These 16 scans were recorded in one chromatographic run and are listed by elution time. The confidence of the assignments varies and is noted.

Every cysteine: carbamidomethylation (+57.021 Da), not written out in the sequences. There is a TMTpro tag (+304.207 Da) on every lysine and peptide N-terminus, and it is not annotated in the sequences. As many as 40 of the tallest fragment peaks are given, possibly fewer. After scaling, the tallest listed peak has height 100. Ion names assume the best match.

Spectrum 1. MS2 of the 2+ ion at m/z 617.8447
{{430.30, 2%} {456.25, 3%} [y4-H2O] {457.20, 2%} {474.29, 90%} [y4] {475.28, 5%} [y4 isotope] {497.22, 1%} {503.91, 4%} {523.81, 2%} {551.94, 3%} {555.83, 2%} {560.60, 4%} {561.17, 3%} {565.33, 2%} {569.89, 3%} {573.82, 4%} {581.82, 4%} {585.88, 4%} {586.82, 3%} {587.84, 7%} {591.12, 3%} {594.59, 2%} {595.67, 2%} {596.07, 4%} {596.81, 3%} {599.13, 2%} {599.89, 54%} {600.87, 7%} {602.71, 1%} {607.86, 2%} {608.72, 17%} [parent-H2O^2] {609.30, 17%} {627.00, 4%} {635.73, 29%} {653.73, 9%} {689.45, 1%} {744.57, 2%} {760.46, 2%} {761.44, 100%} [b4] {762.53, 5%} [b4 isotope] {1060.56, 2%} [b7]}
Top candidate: RGQDPTTR [good]

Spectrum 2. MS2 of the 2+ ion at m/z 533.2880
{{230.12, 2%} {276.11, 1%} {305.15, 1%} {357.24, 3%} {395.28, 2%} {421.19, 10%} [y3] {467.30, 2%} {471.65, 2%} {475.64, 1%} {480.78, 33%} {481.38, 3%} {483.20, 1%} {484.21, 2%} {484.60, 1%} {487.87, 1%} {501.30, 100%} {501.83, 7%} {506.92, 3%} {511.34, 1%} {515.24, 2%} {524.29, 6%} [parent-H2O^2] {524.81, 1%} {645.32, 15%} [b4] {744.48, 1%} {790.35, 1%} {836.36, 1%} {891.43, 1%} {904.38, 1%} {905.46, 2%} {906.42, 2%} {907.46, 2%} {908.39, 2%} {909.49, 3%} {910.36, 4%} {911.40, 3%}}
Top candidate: GAPDVM[Oxidation]R [good]

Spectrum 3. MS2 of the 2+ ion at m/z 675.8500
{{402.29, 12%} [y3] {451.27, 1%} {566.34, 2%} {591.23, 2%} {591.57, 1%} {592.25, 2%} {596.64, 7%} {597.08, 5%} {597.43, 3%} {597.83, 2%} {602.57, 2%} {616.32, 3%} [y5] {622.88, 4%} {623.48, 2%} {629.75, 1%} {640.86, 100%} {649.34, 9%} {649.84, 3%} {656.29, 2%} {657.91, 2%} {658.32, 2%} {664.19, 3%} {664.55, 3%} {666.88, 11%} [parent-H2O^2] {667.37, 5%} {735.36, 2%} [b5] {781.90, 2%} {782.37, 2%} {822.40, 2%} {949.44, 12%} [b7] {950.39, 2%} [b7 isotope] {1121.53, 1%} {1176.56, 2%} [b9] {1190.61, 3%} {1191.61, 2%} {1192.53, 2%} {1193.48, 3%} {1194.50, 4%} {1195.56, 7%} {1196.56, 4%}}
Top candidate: GNSDGVDINR [good]

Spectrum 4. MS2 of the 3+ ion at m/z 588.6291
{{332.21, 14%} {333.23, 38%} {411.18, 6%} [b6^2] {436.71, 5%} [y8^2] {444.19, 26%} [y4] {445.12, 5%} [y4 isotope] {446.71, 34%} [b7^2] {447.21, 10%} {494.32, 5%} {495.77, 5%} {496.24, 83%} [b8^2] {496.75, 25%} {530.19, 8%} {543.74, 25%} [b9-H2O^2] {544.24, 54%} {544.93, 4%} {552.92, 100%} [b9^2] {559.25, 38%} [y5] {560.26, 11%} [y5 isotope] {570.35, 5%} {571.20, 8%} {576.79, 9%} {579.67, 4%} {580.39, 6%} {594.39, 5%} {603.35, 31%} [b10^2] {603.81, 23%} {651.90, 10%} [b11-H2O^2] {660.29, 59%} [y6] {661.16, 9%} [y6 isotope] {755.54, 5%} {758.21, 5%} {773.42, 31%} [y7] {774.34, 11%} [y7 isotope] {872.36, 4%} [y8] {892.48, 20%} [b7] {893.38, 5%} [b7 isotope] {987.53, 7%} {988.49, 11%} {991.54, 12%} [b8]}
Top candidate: ESGADGAVLTDPDGR [good]

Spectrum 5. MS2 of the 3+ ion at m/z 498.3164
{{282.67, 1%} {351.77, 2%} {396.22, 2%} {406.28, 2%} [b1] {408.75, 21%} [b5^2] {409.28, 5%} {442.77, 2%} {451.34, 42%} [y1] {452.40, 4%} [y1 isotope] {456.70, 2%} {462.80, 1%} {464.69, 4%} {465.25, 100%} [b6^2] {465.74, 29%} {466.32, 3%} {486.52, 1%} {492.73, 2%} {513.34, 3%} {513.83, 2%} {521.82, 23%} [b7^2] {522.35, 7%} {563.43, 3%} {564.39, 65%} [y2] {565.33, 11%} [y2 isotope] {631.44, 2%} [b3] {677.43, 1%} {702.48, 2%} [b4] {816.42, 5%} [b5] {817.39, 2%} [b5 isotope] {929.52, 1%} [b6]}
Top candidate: TPQANIIK [firm]

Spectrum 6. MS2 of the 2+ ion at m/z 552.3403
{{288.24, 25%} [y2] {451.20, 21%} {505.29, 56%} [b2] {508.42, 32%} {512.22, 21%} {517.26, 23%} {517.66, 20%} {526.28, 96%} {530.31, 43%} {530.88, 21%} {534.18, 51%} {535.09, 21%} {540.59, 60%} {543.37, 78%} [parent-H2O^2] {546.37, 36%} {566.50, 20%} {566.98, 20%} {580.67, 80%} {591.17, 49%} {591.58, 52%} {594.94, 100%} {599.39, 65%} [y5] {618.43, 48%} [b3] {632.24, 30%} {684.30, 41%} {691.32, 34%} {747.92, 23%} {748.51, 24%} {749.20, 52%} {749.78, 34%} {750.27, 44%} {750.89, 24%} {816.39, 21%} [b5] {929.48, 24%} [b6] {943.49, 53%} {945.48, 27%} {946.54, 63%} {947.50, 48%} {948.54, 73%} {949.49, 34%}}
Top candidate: AELPTLR [good]

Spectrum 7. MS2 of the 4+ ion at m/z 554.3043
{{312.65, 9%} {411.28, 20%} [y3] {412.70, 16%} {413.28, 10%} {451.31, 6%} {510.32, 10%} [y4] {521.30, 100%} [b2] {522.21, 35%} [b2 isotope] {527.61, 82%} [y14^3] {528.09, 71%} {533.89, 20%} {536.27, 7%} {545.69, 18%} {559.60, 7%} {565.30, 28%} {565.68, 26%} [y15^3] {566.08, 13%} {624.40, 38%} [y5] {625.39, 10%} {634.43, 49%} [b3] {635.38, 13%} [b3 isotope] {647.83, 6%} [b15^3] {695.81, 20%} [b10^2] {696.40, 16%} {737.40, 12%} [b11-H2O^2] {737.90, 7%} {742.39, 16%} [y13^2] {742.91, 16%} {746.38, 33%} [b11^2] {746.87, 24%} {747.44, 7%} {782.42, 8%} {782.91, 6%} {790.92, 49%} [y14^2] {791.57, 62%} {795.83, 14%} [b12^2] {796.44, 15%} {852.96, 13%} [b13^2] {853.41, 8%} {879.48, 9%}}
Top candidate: TDIPSFRPGDTVNVHVR [firm]

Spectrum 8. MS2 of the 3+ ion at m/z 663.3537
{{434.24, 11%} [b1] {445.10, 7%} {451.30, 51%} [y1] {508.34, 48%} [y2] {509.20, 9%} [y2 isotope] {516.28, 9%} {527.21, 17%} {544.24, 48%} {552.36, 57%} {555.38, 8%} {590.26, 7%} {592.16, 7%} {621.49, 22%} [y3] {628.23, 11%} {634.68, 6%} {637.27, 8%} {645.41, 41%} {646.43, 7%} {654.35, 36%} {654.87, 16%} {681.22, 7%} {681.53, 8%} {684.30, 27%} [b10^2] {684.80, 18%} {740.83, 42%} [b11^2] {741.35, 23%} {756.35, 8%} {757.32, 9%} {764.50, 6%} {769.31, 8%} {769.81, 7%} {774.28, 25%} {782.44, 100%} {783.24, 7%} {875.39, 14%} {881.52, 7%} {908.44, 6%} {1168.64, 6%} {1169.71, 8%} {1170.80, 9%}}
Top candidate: EPGTAYDDDVLGK [good]

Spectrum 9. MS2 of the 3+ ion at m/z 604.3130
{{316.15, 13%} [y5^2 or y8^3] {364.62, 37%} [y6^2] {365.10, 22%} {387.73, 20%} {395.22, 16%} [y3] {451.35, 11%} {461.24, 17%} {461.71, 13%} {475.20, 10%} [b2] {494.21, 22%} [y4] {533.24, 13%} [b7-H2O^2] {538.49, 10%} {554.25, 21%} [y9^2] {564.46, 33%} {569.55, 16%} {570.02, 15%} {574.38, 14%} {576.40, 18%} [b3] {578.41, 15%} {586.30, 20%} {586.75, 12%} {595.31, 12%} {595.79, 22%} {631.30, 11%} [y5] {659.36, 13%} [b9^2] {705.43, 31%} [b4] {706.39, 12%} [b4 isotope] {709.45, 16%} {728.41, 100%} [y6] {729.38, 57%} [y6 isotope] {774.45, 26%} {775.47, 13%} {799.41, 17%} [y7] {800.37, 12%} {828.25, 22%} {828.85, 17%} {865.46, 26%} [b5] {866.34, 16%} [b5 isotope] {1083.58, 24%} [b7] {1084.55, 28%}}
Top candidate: GLTECFAPHVYGR [firm]

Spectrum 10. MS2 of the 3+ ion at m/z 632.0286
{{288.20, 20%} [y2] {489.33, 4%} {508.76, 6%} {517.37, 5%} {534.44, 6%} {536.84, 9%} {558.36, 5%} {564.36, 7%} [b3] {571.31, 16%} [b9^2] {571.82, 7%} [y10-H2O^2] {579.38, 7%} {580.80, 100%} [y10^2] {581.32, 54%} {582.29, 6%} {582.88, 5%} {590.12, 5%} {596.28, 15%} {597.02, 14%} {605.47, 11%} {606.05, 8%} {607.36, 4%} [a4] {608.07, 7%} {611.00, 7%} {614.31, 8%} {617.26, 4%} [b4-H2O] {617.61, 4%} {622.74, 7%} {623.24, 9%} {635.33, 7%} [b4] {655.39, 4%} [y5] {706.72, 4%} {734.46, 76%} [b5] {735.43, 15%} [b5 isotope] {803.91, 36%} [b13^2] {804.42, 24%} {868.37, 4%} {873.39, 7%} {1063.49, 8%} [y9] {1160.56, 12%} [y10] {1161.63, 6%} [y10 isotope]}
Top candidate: SATAVPPVLVHDDLR [good]

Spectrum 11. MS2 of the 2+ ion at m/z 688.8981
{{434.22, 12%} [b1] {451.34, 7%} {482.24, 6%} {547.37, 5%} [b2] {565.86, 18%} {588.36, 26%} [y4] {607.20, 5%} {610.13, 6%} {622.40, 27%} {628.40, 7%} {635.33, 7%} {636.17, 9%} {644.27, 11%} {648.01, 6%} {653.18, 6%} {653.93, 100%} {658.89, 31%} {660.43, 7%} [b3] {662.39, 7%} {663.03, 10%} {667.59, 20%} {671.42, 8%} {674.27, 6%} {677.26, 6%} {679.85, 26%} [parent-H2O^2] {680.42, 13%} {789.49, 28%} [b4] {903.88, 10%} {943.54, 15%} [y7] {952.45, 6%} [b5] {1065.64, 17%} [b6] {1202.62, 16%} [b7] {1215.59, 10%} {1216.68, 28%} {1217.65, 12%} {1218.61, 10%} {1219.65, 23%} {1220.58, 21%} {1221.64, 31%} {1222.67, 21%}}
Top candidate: ELLEYLHR [firm]

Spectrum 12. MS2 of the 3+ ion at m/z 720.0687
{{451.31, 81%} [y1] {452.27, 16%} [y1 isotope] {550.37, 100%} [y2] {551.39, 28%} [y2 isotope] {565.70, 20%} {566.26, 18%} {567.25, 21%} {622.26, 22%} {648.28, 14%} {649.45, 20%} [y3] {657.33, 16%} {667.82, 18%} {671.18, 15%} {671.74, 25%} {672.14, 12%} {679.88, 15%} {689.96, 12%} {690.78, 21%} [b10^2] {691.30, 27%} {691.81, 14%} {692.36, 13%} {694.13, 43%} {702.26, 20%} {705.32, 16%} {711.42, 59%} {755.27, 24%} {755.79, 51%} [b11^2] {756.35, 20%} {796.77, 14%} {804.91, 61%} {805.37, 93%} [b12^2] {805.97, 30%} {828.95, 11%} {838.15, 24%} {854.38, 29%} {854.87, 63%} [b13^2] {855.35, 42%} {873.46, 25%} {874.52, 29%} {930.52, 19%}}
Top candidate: AEVDTFDLNAEVVK [tentative]

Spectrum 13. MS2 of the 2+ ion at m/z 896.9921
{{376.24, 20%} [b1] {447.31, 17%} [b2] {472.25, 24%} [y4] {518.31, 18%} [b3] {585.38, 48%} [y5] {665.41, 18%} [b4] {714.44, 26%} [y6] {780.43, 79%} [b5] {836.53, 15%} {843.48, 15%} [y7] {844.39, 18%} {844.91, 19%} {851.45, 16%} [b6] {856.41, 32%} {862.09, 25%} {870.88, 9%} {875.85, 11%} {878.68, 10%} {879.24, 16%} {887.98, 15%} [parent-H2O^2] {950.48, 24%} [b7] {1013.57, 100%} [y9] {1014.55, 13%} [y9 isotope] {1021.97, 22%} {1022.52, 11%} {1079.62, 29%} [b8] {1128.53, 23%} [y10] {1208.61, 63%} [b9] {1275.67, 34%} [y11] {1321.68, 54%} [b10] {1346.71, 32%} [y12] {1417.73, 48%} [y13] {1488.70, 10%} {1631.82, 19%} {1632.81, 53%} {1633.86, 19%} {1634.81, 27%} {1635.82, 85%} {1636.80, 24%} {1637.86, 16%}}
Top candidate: AAAFDAVEEIPSIR [firm]

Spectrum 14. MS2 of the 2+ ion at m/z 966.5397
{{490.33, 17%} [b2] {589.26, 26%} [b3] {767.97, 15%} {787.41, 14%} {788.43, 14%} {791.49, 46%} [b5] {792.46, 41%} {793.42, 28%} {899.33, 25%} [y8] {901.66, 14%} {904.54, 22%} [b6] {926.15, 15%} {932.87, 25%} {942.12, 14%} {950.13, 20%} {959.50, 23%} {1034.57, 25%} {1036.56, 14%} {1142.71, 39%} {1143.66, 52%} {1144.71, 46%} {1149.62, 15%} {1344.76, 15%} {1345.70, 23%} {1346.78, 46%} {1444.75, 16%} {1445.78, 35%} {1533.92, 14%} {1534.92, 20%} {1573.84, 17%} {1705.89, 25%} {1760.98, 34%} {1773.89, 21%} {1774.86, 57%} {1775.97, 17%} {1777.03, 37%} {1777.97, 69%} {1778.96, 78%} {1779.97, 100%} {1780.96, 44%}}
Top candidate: GQVSDLEIAANEILR [good]

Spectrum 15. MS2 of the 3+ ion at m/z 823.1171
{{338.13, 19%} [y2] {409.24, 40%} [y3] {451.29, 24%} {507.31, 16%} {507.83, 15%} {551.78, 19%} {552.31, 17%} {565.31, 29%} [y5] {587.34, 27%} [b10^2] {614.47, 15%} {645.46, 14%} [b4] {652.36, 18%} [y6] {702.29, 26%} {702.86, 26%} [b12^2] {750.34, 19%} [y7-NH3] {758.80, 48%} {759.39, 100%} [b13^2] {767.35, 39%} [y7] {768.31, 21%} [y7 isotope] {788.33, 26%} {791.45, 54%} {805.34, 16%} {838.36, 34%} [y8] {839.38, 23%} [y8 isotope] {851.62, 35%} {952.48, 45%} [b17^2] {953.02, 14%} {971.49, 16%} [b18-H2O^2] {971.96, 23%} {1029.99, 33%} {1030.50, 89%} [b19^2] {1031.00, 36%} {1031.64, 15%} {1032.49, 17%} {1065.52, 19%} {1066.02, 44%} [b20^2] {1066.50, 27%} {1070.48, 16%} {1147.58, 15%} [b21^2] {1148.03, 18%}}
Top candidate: AGLVTATLAADDLIADSGVAYR [good]

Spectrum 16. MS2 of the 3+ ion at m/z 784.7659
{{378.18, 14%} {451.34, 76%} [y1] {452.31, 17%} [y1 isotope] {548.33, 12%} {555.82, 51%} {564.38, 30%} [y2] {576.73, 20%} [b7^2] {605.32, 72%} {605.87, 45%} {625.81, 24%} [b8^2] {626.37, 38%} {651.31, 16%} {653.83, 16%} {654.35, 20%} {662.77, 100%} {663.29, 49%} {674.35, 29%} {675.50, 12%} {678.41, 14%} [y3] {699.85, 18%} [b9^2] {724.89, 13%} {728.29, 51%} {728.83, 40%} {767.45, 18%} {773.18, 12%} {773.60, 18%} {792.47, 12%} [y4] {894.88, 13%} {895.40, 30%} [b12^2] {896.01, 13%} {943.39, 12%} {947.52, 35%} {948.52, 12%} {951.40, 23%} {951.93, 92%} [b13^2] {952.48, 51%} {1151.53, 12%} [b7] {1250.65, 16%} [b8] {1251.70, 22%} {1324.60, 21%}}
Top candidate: VLGDEWFVFYNNLK [good]

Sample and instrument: Sampled organism(s): Streptomyces formicae. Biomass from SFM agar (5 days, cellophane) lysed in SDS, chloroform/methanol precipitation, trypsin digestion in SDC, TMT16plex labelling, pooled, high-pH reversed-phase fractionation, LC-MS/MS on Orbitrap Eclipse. Conditions of this sample: material: whole-cell biomass; medium: SFM agar; time: 5 days growth. Proteins were proteolysed with trypsin. Fragment spectra were generated by CID and measured on Orbitrap Eclipse. MS2 resolution: low (0.5 m/z tolerance).